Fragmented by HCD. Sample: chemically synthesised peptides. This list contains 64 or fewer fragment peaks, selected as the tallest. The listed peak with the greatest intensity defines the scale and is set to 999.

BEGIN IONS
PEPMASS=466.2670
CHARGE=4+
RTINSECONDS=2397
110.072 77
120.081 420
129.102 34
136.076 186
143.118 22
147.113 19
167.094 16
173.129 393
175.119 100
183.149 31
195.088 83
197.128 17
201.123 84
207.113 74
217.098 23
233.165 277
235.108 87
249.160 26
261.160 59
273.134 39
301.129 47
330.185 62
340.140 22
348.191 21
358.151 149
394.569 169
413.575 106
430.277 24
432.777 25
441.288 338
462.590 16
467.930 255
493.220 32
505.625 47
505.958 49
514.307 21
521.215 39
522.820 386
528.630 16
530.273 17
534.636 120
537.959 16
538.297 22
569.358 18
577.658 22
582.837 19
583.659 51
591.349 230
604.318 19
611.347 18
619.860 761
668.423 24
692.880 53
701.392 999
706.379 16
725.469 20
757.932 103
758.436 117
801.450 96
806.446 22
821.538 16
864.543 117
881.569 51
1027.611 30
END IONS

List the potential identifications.
IFSIYGHYPVVRAALR
Conf.: 99%
Other contenders: -

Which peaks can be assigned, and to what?
- immonium H, 110.072
- immonium F, 120.081
- immonium Y, 136.076
- int(GH-CO), 167.094
- int(SI-CO), 173.129
- y1, 175.119
- int(GH), 195.088
- int(PV), 197.128
- int(SI), 201.123
- int(FS-CO), 207.113
- int(FS-H2O), 217.098
- a2, 233.165
- int(FS), 235.108
- b2, 261.160
- int(HY-CO), 273.134
- int(HY), 301.129
- b3-H2O, 330.185
- b3, 348.191
- int(YGH), 358.151
- y10^3, 394.569
- y11^3, 413.575
- y4, 430.277
- y8-NH3^2, 432.777
- y8^2, 441.288
- y12^3, 467.930
- y13^3, 505.625
- y13^3 iso1, 505.958
- y9-NH3^2, 514.307
- int(YGHY), 521.215
- y9^2, 522.820
- y14^3, 534.636
- y5-NH3, 569.358
- y10-NH3^2, 582.837
- y15^3, 583.659
- y10^2, 591.349
- y11-NH3^2, 611.347
- y11^2, 619.860
- y6-NH3, 668.423
- y12-NH3^2, 692.880
- y12^2, 701.392
- y13^2, 757.932
- y13^2 iso1, 758.436
- y14^2, 801.450
- y8-NH3, 864.543
- y8, 881.569
- y9-NH3, 1027.611